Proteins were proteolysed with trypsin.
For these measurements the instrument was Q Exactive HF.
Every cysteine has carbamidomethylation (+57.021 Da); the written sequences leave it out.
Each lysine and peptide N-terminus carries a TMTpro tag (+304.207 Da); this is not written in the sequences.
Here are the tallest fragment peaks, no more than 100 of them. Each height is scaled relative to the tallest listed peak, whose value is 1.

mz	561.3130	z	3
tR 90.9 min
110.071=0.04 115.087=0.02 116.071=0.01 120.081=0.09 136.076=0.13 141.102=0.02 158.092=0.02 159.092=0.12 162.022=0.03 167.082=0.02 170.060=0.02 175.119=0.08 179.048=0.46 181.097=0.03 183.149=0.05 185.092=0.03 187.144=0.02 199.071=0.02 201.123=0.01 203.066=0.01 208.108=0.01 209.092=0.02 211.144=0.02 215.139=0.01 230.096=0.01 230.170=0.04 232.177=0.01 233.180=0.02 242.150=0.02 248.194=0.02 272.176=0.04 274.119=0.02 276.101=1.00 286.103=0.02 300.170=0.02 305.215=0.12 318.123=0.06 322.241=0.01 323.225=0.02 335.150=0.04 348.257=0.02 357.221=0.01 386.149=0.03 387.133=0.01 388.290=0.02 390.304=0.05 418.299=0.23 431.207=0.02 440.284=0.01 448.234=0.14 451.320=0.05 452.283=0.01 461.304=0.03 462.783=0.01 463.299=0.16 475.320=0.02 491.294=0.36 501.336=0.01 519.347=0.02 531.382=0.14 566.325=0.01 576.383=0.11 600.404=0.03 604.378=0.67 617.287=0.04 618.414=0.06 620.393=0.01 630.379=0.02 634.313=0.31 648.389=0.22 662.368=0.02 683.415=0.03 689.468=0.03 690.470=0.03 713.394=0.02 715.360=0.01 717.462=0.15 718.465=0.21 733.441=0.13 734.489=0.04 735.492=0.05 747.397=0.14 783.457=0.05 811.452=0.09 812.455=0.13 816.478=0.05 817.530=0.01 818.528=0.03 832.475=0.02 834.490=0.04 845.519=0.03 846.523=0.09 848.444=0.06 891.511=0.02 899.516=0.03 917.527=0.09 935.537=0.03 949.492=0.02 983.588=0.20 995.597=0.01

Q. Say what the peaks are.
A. 158.09 -> y1-NH3 | 159.09 -> Imm-W | 175.12 -> y1 | 305.22 -> cleaved tag | 318.12 -> y2-NH3 | 335.15 -> y2 | 390.30 -> a1 | 418.30 -> b1 | 431.21 -> y3-NH3 | 448.23 -> y3 | 531.38 -> b2 | 600.40 -> b3-H2O | 617.29 -> y4-NH3 | 618.41 -> b3 | 634.31 -> y4 | 733.44 -> b4 | 747.40 -> y5 | 816.48 -> b5-H2O | 834.49 -> b5 | 848.44 -> y6 | 917.53 -> b6-H2O | 935.54 -> b6 | 949.49 -> y7

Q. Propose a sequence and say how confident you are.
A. ILSDTTLWLCR
Confidence in the match: 0.99